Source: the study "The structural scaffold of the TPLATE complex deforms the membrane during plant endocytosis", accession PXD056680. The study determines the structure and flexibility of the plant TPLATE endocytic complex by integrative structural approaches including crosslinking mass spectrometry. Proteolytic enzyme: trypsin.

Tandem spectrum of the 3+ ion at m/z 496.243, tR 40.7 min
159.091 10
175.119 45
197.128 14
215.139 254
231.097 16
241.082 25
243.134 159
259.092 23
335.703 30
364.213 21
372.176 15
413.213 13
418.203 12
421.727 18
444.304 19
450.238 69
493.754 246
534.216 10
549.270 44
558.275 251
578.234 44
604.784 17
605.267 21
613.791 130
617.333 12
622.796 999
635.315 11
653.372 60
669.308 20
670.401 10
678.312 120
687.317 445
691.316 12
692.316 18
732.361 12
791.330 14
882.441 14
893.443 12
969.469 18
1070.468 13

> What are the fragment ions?
  175.119 y1
  215.139 a2
  231.097 internal EE-CO
  241.082 internal EE-H2O
  243.134 b2
  259.092 internal EE
  335.703 y5^2
  372.176 b3
  413.213 y6-NH3^2
  421.727 y6^2
  444.304 y3
  450.238 y7^2
  493.754 y8^2
  549.270 y9-H2O^2
  558.275 y9^2
  613.791 y10-H2O^2
  622.796 y10^2
  653.372 y5-NH3
  670.401 y5
  678.312 y11-H2O^2
  687.317 y11^2
  882.441 y7-NH3
  969.469 y8-NH3

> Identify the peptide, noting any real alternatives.
LEEESGD(cam)PELRR
Reliability: probable, 90%

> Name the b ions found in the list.
b2 and b3.

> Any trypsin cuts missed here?
Cleavage did not occur after R11; the total is 1.

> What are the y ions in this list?
y1, y3, y5, y6, y7, y8, y9, y10 and y11.